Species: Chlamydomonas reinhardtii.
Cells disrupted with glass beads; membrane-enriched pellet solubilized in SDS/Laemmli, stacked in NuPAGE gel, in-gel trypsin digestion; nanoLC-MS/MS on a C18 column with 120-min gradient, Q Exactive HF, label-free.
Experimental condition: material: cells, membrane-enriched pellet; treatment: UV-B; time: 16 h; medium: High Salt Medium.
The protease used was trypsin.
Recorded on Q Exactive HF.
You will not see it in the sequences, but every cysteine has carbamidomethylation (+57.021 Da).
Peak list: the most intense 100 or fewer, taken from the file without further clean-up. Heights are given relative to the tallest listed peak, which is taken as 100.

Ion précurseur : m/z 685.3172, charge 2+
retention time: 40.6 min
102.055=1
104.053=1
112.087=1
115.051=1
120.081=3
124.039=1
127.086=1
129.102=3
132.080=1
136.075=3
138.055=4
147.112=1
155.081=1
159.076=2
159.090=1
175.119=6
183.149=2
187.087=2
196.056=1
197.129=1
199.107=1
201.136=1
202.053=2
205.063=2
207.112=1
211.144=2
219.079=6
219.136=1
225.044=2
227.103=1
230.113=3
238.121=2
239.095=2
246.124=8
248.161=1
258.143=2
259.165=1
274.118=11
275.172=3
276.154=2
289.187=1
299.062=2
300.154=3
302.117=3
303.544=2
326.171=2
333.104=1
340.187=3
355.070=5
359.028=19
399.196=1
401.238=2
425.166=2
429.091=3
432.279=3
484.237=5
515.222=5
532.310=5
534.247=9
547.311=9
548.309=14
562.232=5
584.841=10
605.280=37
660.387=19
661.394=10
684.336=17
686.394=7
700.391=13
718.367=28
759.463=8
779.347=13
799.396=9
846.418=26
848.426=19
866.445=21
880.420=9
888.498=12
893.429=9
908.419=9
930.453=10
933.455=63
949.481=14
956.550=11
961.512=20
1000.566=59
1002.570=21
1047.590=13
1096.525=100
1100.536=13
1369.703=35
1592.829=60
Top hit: SWYSQLAAQCR - confident
Modified residues: only the fixed ones | Molecular formula: C59H88N18O18S | Intensity explained: 33% | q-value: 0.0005 | From protein: Uncharacterized protein (CHLRE_16g691450v5, A0A2K3CSK3)
Labelled peaks:
1096.525 y9
933.455 y8
605.280 y5
718.367 y6
846.418 y7
274.118 b2
534.247 y4
246.124 a2
175.119 y1
136.075 Imm-Y
159.090 Imm-W
112.087 Imm-R-NH3
Probable second peptide in the scan: SPVAEPFAMDVESQSSDGAK/3 at m/z 684.65, with y1 147.112, y3 275.172, b5 484.237, y8 779.347, b8 799.396